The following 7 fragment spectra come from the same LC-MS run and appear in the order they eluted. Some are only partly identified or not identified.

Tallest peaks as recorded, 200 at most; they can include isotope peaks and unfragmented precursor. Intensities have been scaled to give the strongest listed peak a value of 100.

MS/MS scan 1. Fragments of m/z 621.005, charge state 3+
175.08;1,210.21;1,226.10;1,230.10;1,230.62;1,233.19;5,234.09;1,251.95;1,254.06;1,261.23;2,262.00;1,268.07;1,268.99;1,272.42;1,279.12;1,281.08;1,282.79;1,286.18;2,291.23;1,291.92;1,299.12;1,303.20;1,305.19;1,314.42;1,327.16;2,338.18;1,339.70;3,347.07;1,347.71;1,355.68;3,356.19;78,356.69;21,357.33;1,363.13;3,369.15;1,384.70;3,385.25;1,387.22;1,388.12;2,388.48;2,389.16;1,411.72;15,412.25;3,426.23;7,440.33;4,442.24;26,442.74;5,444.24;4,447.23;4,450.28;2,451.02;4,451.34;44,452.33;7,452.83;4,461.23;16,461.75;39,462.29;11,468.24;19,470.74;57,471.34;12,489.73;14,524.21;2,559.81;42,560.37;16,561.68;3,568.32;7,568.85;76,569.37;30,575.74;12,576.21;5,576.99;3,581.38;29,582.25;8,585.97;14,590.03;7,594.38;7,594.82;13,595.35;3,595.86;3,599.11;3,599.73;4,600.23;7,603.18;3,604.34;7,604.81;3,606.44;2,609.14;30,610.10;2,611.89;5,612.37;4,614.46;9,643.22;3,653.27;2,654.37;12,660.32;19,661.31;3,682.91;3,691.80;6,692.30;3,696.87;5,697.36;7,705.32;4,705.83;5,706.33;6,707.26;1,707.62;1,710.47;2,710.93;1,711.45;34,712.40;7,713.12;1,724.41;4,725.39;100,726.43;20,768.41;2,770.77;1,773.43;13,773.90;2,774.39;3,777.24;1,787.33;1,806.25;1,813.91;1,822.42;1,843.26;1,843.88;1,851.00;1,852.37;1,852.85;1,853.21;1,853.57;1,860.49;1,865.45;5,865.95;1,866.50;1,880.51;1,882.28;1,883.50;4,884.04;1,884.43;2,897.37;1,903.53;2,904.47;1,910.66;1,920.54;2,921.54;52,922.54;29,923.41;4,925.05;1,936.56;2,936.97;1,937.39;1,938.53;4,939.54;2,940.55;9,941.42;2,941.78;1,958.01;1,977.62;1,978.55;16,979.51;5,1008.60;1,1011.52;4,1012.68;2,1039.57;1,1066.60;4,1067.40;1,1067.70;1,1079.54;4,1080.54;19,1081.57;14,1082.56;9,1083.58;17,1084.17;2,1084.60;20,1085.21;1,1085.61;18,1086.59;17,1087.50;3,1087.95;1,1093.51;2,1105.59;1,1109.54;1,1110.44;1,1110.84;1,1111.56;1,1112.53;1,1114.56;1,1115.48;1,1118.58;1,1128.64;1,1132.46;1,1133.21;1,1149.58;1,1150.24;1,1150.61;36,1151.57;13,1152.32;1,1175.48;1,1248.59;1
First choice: [TMTpro]-YGEAPVGN[Deamidated]GPYK[TMTpro]
Confidence: confident
Close rivals: none
PTMs: a TMTpro tag on the N-terminus, deamidation on N8 and a TMTpro tag on K12 | From protein: Dipeptide-binding ABC transporter, periplasmic substrate-binding component (KY5_5211, A0A291QEU3) | Location: 207-218 | Residues the ladder does not order: G2-E3, N8-G9
Annotated peaks: b4 725.39; y3^2 356.19; y8^2 568.85; y6^2 470.74; b6 921.54; y1 451.34; b6^2 461.75; b9 1150.61; y3 711.45; b6 13C 922.54; y5^2 442.24; b4 13C 726.43; y10-NH3^2 or y10-H2O^2 660.32; b1 468.24; b7 978.55; b5^2 411.72; b7^2 489.73; b9 13C 1151.57; b9^2 575.74; b3 654.37; y6 940.55; y2 614.46; y9^2 604.34; y3 13C 712.40; b11^2 705.83; b7 13C 979.51; y5-H2O 865.45; y5 883.50; a1 440.33; b6-H2O 903.53; y6 13C 941.42; b6-H2O 13C 904.47

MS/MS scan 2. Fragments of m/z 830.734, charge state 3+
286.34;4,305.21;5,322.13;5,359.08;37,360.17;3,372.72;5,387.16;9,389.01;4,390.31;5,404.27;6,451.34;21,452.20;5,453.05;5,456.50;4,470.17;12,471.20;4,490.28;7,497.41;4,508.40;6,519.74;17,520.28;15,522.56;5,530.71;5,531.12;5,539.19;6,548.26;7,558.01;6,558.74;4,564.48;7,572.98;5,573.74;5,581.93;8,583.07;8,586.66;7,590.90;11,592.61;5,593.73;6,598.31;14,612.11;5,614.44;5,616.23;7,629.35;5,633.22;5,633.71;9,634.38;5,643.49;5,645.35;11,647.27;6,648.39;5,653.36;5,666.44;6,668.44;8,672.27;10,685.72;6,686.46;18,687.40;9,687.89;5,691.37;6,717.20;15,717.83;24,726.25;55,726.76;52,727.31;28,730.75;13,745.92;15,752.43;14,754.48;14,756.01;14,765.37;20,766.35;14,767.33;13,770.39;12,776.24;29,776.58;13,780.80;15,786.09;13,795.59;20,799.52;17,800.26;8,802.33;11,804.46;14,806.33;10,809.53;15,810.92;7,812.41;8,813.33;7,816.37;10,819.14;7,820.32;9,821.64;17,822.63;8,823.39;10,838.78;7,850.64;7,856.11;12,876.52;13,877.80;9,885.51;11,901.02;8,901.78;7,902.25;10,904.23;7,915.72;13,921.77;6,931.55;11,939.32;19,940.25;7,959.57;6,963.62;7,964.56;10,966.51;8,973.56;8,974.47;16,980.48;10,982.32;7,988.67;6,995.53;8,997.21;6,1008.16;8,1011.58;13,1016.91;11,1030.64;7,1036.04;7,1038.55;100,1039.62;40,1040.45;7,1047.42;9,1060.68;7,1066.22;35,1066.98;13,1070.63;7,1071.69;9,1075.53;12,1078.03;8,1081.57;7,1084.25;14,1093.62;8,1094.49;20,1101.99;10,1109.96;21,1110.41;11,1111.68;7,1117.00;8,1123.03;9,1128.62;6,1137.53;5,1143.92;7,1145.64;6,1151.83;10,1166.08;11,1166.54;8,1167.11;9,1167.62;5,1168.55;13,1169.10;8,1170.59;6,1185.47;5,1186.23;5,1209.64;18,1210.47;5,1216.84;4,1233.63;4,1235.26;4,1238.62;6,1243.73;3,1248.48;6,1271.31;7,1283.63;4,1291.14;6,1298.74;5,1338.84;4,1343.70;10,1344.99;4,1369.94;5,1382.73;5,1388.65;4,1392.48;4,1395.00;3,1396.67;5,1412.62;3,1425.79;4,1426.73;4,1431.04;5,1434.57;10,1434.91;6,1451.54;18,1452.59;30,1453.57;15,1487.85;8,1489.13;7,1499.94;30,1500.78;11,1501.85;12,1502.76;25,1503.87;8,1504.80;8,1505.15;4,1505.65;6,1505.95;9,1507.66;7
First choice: [TMTpro]-GGEIDYVPGTDVDYMDVSPR picked at isotope +1
Confidence: leaning
Close rivals: none
Annotated peaks: b7 1038.55; y13^2 726.25; b7 13C 1039.62; y3 359.08; b17^2 1066.22; b5 or y14^2 776.24; b6 939.32; y13 1451.54; a3 520.28; b12^2 754.48; b3 548.26; y8 982.32; b6 13C 940.25; b12 1507.66; y3 13C 360.17

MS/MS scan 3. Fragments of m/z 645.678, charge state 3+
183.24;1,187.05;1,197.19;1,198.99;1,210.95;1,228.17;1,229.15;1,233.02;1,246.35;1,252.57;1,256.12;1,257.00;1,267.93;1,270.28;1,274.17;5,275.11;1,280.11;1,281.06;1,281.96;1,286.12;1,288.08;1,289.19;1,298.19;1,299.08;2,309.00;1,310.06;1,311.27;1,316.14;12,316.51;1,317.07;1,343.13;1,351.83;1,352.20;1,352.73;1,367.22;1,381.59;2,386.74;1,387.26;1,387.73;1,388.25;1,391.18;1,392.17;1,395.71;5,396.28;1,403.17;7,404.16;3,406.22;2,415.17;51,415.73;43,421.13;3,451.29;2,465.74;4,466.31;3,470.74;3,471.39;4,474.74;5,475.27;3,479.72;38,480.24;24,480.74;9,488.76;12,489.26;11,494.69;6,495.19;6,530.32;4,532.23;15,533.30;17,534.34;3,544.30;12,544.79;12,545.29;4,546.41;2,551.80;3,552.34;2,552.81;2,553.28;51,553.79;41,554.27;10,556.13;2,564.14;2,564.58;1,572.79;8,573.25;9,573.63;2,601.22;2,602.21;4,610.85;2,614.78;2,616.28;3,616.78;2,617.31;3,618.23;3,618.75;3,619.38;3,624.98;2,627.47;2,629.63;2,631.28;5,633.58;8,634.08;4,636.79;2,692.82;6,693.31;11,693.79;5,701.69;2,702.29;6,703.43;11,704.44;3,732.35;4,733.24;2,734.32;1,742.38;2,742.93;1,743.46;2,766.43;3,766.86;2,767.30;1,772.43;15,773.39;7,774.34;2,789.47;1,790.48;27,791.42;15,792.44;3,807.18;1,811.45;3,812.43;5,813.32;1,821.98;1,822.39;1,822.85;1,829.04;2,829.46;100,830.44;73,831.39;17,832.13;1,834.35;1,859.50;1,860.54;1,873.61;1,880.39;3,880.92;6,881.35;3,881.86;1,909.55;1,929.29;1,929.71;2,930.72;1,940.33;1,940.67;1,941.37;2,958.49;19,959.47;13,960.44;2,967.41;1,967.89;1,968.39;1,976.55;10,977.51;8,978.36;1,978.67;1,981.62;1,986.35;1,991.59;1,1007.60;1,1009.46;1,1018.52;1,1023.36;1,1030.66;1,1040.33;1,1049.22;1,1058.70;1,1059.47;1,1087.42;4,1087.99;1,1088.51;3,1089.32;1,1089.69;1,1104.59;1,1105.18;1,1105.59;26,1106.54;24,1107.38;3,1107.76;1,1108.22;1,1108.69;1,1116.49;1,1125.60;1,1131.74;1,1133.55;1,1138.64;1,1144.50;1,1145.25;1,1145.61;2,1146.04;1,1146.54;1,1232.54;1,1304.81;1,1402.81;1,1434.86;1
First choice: [TMTpro]-VEIGSWEPTVEEVR picked at isotope +1
Confidence: confident
Close rivals: none
PTMs: a TMTpro tag on the N-terminus | From protein: Glyoxalase-like domain-containing protein (KY5_0062, A0A291Q0C8) | Location: 38-51 | Residues the ladder does not order: V1-E2, I3-G4, V13-R14
Annotated peaks: y7 829.46; b7^2 553.28; y7^2 415.17; y8^2 479.72; b5 790.48; b7 1105.59; y8 958.49; b2 533.30; b5-H2O 772.43; b5 13C 791.42; y4 532.23; y8 13C 959.47; b6^2 488.76; y5^2 316.14; b7-H2O^2 544.30; b4 703.43; b6 976.55; y9^2 573.25; b5-H2O 13C 773.39; y3 403.17; y5 631.28; y7-NH3 812.43; y2 274.17; y6 732.35; y7-H2O 811.45; b2 13C 534.34; b4 13C 704.44; y10^2 616.28; y6 13C 733.24; y7-NH3 13C 813.32

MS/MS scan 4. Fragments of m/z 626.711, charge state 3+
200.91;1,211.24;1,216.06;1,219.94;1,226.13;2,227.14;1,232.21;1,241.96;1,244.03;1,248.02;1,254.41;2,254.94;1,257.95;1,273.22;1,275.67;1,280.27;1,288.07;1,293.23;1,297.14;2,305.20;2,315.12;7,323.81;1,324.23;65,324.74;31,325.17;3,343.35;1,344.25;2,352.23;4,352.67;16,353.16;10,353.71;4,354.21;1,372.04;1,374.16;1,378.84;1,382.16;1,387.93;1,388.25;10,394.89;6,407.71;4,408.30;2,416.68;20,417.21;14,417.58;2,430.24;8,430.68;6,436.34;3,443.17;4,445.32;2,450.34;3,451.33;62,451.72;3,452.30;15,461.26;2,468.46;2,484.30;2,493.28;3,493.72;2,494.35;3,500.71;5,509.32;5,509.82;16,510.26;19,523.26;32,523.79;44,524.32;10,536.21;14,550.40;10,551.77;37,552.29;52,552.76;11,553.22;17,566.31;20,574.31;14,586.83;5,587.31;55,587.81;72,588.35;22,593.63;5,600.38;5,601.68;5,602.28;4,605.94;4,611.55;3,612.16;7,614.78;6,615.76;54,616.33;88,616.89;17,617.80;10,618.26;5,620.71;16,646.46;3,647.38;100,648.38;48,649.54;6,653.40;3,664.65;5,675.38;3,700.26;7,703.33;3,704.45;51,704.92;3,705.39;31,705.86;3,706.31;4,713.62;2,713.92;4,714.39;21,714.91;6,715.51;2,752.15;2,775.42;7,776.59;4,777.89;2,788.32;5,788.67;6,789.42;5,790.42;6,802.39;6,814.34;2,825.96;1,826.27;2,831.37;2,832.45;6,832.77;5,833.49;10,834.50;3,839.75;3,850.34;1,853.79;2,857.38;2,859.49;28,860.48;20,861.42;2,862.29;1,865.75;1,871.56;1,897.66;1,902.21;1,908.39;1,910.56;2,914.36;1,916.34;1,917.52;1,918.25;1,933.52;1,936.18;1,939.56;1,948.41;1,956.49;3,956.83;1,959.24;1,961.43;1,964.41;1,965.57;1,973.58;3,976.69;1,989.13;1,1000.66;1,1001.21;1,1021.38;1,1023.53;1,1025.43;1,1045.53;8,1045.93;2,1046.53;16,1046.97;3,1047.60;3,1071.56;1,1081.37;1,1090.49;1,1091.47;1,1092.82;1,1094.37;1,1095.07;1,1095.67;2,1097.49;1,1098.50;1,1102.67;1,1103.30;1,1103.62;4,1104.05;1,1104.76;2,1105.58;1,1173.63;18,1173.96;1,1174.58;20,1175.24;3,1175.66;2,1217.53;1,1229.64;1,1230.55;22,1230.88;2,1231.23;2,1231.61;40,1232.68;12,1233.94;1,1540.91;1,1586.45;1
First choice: [TMTpro]-EQLLAWGAGPVK[TMTpro] picked at isotope +1
Confidence: confident
Close rivals: none
PTMs: a TMTpro tag on the N-terminus and a TMTpro tag on K12 | From protein: Siderophore biosynthesis non-ribosomal peptide synthetase modules, Bacillibactin synthetase component F (KY5_0303c, A0A291Q0R2) | Location: 451-462 | Residues the ladder does not order: E1-L3, L4-A5
Annotated peaks: y3 647.38; b9^2 616.33; b8^2 587.81; y3^2 324.23; y1 451.33; b7^2 552.29; y4 704.45; y3 13C 648.38; b6^2 523.79; b5 859.49; b9 1230.55; b11^2 714.39; y6^2 416.68; b5 13C 860.48; y7^2 510.26; b8 1173.63; prec-H2O^3 620.71; y4^2 352.67; y2 550.40; y5^2 388.25; b6 1045.53; y5 775.42; y6 832.45; y5 13C 776.59; b3 675.38; b11-H2O^2 704.92; y1^2 226.13

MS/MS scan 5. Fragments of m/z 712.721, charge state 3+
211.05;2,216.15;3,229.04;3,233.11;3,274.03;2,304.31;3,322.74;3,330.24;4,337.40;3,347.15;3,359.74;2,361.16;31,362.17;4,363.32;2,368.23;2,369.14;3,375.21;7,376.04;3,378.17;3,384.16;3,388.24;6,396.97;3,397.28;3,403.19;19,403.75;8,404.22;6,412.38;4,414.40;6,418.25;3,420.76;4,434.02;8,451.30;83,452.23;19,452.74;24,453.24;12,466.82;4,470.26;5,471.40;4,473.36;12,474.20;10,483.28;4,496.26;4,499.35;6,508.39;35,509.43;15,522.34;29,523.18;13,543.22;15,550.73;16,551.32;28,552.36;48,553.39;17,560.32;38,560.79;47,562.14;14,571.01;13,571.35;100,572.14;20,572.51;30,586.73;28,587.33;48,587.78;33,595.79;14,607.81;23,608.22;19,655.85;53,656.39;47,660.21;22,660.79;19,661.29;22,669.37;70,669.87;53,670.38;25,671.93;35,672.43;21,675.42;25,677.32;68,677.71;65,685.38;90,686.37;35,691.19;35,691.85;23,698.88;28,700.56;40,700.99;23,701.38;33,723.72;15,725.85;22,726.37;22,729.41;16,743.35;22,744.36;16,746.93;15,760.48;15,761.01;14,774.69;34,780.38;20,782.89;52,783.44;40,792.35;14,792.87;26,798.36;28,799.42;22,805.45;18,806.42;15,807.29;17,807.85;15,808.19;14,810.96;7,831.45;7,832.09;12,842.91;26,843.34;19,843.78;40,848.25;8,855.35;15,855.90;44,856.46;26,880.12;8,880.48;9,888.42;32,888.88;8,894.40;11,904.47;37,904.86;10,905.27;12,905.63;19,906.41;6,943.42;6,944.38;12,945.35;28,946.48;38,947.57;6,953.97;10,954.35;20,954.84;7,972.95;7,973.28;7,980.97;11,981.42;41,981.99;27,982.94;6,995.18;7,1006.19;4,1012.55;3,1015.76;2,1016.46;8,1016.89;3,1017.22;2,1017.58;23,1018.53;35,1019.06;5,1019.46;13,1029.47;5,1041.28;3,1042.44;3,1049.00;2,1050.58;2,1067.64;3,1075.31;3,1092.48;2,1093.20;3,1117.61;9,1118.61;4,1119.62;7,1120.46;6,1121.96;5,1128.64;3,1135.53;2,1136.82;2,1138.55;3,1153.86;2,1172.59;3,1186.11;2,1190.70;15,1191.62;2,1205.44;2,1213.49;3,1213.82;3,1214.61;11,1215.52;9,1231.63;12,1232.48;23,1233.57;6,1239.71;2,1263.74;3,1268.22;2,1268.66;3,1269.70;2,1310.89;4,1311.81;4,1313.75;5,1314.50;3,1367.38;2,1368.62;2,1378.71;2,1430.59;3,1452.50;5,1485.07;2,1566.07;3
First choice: [TMTpro]-LQQMVNTAM[Oxidation]LNPLWR picked at isotope +1
Confidence: fairly confident
Close rivals: none
PTMs: a TMTpro tag on the N-terminus and oxidation on M9 | From protein: Uncharacterized protein (KY5_6407c, A0A291QJ05) | Location: 81-95 | Residues the ladder does not order: Q2-M4, P12-L13
Annotated peaks: y4 571.35; y5 685.38; b9^2 669.37; b11^2 782.89; b3-H2O 656.39; b7^2 560.79; b14^2 981.42; b5 904.47; y5 13C 686.37; b6 1018.53; b13^2 888.42; y2 361.16; y7 945.35; y6 798.36; b10^2 725.85; y6-H2O 780.38; b4 805.45; b8 1190.70; b8^2 595.79; y7^2 473.36; y10 1231.63; y9 1117.61; y8 1016.46; b7 1119.62; b7 13C 1120.46; y2 13C 362.17; y9 13C 1118.61; b1 418.25; b8 13C 1191.62

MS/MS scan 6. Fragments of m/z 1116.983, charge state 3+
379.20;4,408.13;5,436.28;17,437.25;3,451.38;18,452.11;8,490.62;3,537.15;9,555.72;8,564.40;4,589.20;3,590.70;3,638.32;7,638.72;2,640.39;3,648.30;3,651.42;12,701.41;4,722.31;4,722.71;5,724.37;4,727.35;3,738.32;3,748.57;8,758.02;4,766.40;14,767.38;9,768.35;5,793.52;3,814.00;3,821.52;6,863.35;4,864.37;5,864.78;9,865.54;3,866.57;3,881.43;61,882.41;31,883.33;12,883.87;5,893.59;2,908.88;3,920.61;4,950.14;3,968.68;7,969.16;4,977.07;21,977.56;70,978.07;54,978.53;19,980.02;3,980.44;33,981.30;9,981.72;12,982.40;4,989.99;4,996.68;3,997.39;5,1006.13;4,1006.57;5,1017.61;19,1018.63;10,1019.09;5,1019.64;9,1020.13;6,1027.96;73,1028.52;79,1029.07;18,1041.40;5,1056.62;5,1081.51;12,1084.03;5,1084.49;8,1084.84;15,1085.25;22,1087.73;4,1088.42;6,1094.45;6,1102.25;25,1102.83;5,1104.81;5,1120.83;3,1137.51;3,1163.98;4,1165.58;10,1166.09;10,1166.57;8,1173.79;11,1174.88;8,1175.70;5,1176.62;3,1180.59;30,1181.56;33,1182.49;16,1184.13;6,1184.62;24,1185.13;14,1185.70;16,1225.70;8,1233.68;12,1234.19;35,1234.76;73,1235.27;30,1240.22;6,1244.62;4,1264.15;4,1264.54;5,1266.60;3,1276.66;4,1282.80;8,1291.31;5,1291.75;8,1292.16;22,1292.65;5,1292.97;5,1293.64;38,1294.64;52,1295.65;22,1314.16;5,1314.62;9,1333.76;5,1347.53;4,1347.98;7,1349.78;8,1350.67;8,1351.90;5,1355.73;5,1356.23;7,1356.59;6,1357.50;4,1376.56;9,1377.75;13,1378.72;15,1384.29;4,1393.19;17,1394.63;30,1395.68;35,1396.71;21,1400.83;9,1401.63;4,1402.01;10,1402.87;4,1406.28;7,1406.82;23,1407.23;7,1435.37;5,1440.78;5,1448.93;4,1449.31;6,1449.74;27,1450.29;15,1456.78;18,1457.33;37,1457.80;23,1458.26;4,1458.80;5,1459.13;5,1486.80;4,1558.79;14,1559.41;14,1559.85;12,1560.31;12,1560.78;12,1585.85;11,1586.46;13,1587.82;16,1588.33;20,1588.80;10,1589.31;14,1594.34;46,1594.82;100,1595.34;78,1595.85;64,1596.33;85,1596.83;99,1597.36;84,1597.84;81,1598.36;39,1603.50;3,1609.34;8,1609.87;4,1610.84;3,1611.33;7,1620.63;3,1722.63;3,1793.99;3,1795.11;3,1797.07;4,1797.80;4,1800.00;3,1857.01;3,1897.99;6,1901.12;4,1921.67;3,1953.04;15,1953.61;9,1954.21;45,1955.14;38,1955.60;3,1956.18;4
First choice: [TMTpro]-MTTQDVEAITPQ[Deamidated]TLINIRPVVASIK[TMTpro] picked at isotope +1
Confidence: doubtful
Close rivals: [TMTpro]-MTTQDVEAITPQTLINIRPVVASIK[TMTpro] picked at isotope +2, doubtful; [TMTpro]-MTTQDVEAITPQTLIN[Deamidated]IRPVVASIK[TMTpro] picked at isotope +1, doubtful
The 1 Da shift has two readings: isotope or deamidation.
From protein: DNA-directed RNA polymerase subunit beta (rpoB, A0A291QE99) | Location: 390-414
Annotated peaks for the first candidate: y16^2 1028.52; y15^2 977.56; b5 881.43; y15 1954.21; b9 1293.64; y15 13C 1955.14; y24^2 1457.33; y20^2 1234.19; b6 980.44; b5 13C 882.41; b8 1180.59; b10 1394.63; b24^2 1449.74; y19^2 1184.62; y21^2 1292.16; y7 1017.61; y1 451.38; b23^2 1393.19; b1 436.28; y17^2 1084.84; b4 766.40; b10-NH3 1377.75; a7 1081.51; y3 651.42; y8 1173.79; b18^2 1166.09; y7 13C 1018.63; b6 13C 981.30; y10 1400.83; y13^2 864.78; b2 537.15; y8 13C 1174.88; b3 638.32; y5 821.52; y6 920.61; y10 13C 1401.63; y2 564.40; y4 722.31; b1 13C 437.25; y14 1857.01

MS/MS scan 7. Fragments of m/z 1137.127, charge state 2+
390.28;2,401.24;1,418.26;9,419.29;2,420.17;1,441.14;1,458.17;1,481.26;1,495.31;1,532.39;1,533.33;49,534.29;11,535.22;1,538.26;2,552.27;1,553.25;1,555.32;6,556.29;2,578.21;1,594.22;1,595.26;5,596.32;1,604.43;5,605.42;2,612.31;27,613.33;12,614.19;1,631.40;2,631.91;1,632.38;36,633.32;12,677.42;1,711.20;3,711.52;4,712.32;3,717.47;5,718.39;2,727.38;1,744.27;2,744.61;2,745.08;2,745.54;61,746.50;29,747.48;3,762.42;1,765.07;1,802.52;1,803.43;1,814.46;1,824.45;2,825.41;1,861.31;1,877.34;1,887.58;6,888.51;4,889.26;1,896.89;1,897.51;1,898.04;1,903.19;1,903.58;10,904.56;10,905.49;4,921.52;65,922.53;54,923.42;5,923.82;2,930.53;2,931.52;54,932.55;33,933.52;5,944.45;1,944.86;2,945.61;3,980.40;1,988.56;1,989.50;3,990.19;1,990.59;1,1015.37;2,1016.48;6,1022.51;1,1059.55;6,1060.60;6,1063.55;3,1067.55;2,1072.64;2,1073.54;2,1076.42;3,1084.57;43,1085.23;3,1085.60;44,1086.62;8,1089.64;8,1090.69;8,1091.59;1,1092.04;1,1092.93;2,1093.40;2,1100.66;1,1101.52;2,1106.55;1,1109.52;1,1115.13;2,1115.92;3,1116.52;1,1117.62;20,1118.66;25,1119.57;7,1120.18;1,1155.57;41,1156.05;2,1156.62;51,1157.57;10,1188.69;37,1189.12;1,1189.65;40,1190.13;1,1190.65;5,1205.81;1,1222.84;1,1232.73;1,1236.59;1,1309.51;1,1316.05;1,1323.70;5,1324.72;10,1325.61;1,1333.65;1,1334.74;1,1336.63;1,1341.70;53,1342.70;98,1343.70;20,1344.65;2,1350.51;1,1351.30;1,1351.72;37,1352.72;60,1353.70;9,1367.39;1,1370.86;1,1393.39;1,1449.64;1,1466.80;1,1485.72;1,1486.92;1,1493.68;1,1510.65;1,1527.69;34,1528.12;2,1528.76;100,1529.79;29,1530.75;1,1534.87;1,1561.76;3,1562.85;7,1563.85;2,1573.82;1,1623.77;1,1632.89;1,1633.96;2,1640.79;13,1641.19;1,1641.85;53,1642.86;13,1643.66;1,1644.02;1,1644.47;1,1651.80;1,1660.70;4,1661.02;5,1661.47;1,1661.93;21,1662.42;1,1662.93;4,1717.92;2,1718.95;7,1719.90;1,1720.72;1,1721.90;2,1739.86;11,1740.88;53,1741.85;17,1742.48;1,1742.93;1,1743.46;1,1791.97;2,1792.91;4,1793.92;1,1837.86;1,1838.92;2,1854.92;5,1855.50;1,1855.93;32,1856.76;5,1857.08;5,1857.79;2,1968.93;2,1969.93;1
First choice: [TMTpro]-LDVLWWAYPLVGPGPER picked at isotope +1
Confidence: confident
Close rivals: none
PTMs: a TMTpro tag on the N-terminus | From protein: PAS domain-containing protein (KY5_6797, A0A291QK52) | Location: 112-128 | Residues the ladder does not order: P9-L10, P13-R17
Annotated peaks: y9 921.52; b4 745.54; b5 931.52; y12 1341.70; b2 533.33; y10 1084.57; y11 1155.57; b7 1188.69; b8 1351.72; b3 632.38; y13 1527.69; b5 13C 932.55; b4 13C 746.50; y6 612.31; b6 1117.62; y14 1640.79; b3 13C 633.32; y6 13C 613.33; b2 13C 534.29; y15 1739.86; a5 903.58; y12-NH3 1324.72; b1 418.26; a6 1089.64; y5 555.32; y16 1854.92; b11 1661.02; a4 717.47; a3 604.43; y6-NH3 595.26; y7 711.52; b10 1561.76; y5 13C 556.29; a1 390.28; b1 13C 419.29; y6-NH3 13C 596.32; y12-NH3 13C 1325.61

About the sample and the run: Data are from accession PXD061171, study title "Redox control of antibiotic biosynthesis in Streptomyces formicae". Sample source (organism): Streptomyces formicae. Sample details: material: whole-cell biomass; medium: SFM agar; time: 5 days growth. Protein cleavage by trypsin. Fragmentation: CID; instrument: Orbitrap Eclipse. The fragment scans are low resolution (about ±0.5 m/z).